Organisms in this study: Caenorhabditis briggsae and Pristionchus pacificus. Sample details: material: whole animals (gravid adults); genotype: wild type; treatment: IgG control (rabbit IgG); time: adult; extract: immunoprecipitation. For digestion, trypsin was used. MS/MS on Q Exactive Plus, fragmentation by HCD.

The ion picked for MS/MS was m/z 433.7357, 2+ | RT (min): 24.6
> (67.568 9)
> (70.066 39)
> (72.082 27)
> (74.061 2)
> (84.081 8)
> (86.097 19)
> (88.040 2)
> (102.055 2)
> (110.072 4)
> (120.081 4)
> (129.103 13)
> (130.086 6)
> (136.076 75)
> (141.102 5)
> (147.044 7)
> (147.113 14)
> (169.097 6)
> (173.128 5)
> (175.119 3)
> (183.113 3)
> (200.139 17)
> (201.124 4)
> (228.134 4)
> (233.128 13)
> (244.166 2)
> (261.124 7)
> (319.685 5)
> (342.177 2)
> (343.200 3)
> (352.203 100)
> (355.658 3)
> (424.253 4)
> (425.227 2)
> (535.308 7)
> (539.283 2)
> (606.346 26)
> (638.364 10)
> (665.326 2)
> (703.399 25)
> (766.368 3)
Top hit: YPASTTVK, probability 0.98
PTMs: none
Molecular formula: C39H63N9O13
Calculated monoisotopic mass: 865.4545 Da
Precursor mass error: +2.7 ppm
Explained intensity: 78%
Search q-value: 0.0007
Protein: Fibronectin type-III domain-containing protein (WBGene00107389, A0A8R1UDF7)
Residues: 4249-4256
Taxon: Pristionchus pacificus
Observed mass: 865.457 Da
Identified fragments:
m/z 70.066: Imm-P
m/z 72.082: Imm-V
m/z 74.061: Imm-T
m/z 84.081: Imm-K-NH3
m/z 129.103: y1-H2O
m/z 130.086: y1-NH3
m/z 136.076: Imm-Y
m/z 141.102: int PA-CO
m/z 147.113: y1
m/z 169.097: int PA
m/z 173.128: int TV-CO
m/z 183.113: int TV-H2O
m/z 201.124: int TV
m/z 233.128: a2
m/z 261.124: b2
m/z 343.200: y7-H2O 2+
m/z 352.203: y7 2+
m/z 535.308: y5
m/z 606.346: y6
m/z 703.399: y7